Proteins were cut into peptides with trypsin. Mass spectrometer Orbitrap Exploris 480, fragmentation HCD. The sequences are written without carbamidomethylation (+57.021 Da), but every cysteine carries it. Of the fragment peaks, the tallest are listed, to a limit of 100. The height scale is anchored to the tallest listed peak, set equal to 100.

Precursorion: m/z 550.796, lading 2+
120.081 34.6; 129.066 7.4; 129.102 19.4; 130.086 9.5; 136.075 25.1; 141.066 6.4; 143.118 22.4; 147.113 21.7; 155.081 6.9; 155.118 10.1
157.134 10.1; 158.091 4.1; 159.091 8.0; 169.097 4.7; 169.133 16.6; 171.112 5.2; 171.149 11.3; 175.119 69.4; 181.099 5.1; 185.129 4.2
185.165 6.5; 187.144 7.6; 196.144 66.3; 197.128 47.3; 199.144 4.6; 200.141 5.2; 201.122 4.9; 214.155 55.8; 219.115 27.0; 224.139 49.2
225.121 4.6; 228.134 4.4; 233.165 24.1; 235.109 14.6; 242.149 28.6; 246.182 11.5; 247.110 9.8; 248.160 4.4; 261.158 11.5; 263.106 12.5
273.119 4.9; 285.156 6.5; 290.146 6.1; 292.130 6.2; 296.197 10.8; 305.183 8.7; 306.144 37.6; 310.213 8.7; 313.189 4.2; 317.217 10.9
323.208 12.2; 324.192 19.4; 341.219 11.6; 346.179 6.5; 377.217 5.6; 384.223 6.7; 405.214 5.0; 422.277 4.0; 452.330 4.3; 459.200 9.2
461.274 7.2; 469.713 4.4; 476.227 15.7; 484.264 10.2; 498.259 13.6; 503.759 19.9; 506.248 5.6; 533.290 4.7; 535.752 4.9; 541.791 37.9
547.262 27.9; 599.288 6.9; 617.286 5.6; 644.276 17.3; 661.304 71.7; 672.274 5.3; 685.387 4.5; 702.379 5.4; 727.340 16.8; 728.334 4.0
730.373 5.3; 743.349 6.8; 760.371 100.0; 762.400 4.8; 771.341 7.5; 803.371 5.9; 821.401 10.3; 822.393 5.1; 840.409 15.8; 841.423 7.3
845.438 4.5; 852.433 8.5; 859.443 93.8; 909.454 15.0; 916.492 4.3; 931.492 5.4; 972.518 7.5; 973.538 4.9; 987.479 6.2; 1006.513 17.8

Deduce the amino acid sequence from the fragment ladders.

Neutral precursor mass: 1099.577 Da, from m/z 550.796 at charge 2+.

y ladder, starting at 19.018 for water plus a proton, read from the C-terminus:
y1 175.119: +156.101 = R
y2 290.146: +115.027 = D
y3 476.227: +186.081 = W
y4 547.262: +71.035 = A
y5 661.304: +114.042 = N
y6 760.371: +99.067 = V
y7 859.443: +99.072 = V
y8 972.518: +113.075 = L/I
Remaining mass between the last y ion and MH+: 128.07 = Q

The b series is read from the N-terminus and starts from a proton (1.007):
b2 242.149: +241.142 = a gap that could be L/I + Q
b3 341.219: +99.070 = V

QLVVNAWDR is the matched peptide, and its calculated mass is 1099.577 Da. Caveat: nothing in these steps tells L from I.

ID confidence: 99%
Annotation: 760.371 y(6), 859.443 y(7), 661.304 y(5), 175.119 y(1), 214.155 a(2), 224.139 b(2)-H2O, 541.791 precursor-H2O++, 242.149 b(2), 547.262 y(4), 324.192 b(3)-NH3, 644.276 y(5)-NH3, 476.227 y(3), 909.454 b(8)-NH3, 323.208 b(3)-H2O, 341.219 b(3), 171.149 internal-VV-CO, 459.200 y(3)-NH3, 159.091 imm W, 972.518 y(8), 841.423 y(7)-H2O, 743.349 y(6)-NH3, 384.223 internal-VVNA, 285.156 internal-VNA, 290.146 y(2), 273.119 y(2)-NH3, 199.144 internal-VV, 225.121 b(2)-NH3, 313.189 internal-VVN, 158.091 y(1)-NH3, 422.277 b(4)-H2O
Likely also present: M[+15.9949]VVGFPPGGPVDTHAR, 3+, precursor 551.61. Ions: 247.110 b(2), 346.179 b(3), 484.264 y(4), 599.288 y(5), 852.433 y(8)